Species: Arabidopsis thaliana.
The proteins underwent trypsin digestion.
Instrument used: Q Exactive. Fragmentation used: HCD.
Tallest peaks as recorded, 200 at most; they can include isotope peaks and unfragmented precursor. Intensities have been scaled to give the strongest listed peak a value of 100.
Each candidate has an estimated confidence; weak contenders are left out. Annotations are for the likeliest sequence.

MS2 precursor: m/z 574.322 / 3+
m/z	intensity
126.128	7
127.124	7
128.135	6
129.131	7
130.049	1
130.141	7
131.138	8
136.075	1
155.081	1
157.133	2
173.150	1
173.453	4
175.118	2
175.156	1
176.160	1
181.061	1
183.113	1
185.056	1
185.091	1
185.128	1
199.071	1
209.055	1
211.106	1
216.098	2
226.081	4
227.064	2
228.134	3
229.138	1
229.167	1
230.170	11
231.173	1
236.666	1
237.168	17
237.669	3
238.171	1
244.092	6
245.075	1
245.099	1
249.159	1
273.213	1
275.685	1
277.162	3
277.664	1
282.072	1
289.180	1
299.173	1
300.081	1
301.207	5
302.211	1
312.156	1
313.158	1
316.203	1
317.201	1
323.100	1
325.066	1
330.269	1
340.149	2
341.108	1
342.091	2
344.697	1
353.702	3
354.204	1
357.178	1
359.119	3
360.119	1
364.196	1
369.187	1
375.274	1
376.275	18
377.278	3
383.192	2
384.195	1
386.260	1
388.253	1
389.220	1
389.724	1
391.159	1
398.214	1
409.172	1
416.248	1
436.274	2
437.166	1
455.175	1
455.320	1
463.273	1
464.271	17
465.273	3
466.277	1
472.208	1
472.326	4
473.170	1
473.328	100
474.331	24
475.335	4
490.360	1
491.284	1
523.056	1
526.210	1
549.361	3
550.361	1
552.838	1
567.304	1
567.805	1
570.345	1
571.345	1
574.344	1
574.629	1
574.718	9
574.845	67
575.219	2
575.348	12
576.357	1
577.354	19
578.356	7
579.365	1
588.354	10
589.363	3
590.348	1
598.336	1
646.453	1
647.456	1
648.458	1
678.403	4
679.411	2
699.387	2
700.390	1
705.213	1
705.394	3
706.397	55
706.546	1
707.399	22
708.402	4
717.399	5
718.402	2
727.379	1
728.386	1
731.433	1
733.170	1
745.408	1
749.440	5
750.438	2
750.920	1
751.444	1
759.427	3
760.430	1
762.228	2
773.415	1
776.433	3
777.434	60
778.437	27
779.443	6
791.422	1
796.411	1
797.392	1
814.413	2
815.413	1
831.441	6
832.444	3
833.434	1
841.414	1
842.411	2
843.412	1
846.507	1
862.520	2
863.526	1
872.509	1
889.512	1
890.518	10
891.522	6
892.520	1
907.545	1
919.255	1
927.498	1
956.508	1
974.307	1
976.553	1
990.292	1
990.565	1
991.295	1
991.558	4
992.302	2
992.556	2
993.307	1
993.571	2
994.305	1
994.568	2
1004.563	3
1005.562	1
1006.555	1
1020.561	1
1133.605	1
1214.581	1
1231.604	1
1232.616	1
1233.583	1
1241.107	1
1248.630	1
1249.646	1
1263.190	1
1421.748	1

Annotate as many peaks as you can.
  126.13 reporter
  127.12 reporter
  128.14 reporter
  129.13 reporter
  130.14 reporter
  131.14 reporter
  136.08 immonium Y
  157.13 internal-AL-CO
  185.13 internal-AL
  216.10 internal-NE-CO
  226.08 internal-NE-H2O
  227.06 internal-ED-H2O
  228.13 internal-LN
  229.14 internal-LN+i
  230.17 tag ion
  231.17 tag ion+i
  237.17 y2²⁺
  237.67 y2²⁺+i
  238.17 y2²⁺+2i
  244.09 internal-NE
  245.08 internal-ED
  245.10 internal-NE+i
  273.21 a1
  299.17 internal-ALN
  301.21 b1
  302.21 b1+i
  341.11 internal-NED-H2O
  357.18 internal-LNE
  359.12 internal-NED
  360.12 internal-NED+i
  376.28 y1
  377.28 y1+i
  436.27 a2
  455.32 y2-H2O
  464.27 b2
  465.27 b2+i
  466.28 b2+2i
  473.33 y2
  474.33 y2+i
  475.34 y2+2i
  549.36 a3
  550.36 a3+i
  570.35 y3-H2O
  571.35 y3-H2O+i
  577.35 b3
  578.36 b3+i
  579.37 b3+2i
  588.35 y3
  589.36 y3+i
  678.40 a4
  679.41 a4+i
  699.39 y4-H2O
  700.39 y4-H2O+i
  706.40 b4
  707.40 b4+i
  708.40 b4+2i
  717.40 y4
  718.40 y4+i
  749.44 a5
  750.44 a5+i
  751.44 a5+2i
  759.43 b5-H2O
  760.43 b5-H2O+i
  777.43 b5
  778.44 b5+i
  779.44 b5+2i
  814.41 y5-NH3
  815.41 y5-NH3+i
  831.44 y5
  832.44 y5+i
  862.52 a6
  863.53 a6+i
  872.51 b6-H2O
  890.52 b6
  891.52 b6+i
  892.52 b6+2i
  927.50 y6-NH3
  1004.56 b7
  1005.56 b7+i
  1133.61 b8
  1231.60 b9-NH3
  1232.62 b9-NH3+i
  1248.63 b9

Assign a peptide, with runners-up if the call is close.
{"(tmt)-AYIEALNEDPK(tmt)": "very high"}

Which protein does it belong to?
Protein THYLAKOID FORMATION 1, chloroplastic (THF1, Q9SKT0), residues 139 to 149.

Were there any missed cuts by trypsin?
None were missed.